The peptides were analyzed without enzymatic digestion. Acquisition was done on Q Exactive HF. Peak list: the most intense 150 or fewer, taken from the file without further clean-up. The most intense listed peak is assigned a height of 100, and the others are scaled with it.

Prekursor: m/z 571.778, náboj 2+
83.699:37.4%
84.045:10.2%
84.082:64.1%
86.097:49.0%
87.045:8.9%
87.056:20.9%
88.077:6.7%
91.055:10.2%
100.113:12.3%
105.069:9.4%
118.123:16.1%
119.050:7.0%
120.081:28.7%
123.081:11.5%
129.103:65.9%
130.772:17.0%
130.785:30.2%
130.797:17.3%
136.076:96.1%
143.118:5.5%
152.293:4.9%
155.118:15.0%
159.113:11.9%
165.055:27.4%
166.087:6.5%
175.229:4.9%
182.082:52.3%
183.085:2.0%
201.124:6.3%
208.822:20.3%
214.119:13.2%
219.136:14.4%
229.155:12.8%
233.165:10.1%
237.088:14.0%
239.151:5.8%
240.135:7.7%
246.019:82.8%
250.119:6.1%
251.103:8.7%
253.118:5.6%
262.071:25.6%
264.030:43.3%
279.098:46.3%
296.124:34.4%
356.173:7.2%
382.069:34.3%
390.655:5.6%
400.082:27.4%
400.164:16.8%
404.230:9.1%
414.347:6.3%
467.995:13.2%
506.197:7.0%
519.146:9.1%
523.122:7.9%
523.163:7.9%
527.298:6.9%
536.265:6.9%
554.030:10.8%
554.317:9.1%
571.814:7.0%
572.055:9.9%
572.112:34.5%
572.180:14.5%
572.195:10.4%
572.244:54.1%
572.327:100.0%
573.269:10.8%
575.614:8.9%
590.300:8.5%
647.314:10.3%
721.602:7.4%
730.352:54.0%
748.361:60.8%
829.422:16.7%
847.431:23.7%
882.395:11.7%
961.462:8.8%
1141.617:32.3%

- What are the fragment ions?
  * 182.082 = y1 +Y
* 296.124 = y2 +N
* 404.230 = b3 +KQF
* 590.300 = b5 +DA
* 647.314 = b6 +G
* 748.361 = b7 +T
* 847.431 = b8 +V
* 961.462 = b9 +N
* 279.098 = y2-NH3
* 239.151 = b2-H2O
* 240.135 = b2-NH3
* 730.352 = b7-H2O
* 829.422 = b8-H2O
* 84.045 = imm. Q-NH3
* 84.082 = imm. K-NH3
* 87.056 = imm. N
* 120.081 = imm. F
* 136.076 = imm. Y
* 183.085 = y1 iso1

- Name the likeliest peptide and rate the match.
  KQFDAGTVNY
Est. probability: 0.99